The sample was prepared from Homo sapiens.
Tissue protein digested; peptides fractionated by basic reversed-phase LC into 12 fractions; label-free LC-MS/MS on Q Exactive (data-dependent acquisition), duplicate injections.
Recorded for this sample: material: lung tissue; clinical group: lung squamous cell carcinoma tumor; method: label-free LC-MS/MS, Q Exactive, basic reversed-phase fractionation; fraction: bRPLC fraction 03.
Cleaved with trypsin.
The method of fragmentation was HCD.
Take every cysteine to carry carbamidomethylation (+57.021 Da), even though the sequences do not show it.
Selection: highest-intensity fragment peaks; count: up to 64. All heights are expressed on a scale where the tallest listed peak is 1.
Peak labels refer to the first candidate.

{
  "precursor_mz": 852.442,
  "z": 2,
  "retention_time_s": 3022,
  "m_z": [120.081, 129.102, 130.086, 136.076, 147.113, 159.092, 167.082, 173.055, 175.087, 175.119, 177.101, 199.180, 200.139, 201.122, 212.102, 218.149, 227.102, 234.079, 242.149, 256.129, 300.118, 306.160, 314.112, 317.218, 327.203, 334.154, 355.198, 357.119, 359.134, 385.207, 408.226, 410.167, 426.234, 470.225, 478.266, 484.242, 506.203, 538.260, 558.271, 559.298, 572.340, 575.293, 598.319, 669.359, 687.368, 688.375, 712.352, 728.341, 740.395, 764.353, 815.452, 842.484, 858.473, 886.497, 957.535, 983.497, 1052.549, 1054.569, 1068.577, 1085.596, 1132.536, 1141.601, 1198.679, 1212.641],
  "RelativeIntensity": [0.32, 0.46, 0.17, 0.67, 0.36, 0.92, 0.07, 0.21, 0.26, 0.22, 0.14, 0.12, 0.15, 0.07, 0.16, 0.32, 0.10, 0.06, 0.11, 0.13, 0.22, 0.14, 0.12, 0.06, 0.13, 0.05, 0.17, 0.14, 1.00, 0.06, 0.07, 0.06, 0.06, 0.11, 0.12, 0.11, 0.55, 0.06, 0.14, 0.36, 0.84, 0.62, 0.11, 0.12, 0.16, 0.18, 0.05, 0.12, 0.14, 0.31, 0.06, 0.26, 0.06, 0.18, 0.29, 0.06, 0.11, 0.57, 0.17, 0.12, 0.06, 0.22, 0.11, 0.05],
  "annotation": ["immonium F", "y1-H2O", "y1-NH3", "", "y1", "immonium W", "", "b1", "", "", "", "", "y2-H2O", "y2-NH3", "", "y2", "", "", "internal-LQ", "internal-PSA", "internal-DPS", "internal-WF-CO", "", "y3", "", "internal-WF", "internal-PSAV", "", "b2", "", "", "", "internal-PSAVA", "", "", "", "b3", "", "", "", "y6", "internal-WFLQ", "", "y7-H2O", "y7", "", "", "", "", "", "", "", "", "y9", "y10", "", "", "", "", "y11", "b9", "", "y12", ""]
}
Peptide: [Carbamyl]-EWFLQAAKDPSAVAK, probability 99%
Matched intensity: 58%
Protein's organism: Homo sapiens
Stretches of unproven order: A7-K8, P10-A12